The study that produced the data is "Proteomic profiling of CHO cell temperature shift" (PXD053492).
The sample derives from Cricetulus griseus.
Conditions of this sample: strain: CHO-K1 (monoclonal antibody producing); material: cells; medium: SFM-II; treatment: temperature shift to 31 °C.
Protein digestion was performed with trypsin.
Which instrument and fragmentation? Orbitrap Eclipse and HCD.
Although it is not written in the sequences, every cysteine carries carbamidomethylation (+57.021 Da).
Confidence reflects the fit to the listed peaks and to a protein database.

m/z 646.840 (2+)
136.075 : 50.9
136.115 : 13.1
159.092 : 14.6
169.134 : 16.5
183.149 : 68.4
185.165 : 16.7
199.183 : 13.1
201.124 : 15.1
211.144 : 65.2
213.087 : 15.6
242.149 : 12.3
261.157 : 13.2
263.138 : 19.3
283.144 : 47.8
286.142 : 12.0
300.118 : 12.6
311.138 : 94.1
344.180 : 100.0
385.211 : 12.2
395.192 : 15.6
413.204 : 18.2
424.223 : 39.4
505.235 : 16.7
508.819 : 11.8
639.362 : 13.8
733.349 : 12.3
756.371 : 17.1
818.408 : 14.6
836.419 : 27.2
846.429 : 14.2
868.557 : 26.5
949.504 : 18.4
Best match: YFILPDSLPLD
Match confidence: 99%
Elemental formula: C63H93N11O18; Calculated mass: 1291.6700 Da; Bonds covered: 5 of 10; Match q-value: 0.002; From protein: Small nuclear ribonucleoprotein Sm D1 (Snrpd1, A0A8C2MQG7); Residues: 71-81; Protein's organism: Cricetulus griseus; Observed mass: 1291.665 Da; Termini: one end was not made by the enzyme; Residues whose order the peaks leave open: Y1-F2, P5-S7, P9-D11
Fragment assignments: y3 +PLD = 344.180 | y7 = 756.371 | b2 +YF = 311.138 | b3 +I = 424.223 | b7 = 836.419 | b8 +L = 949.504 | b7-H2O = 818.408 | a2 = 283.144 | int. LP-CO = 183.149 | int. SL = 201.124 | int. LP = 211.144 | int. PD = 213.087 | int. PDS = 300.118 | int. LPDS = 413.204 | imm. Y = 136.075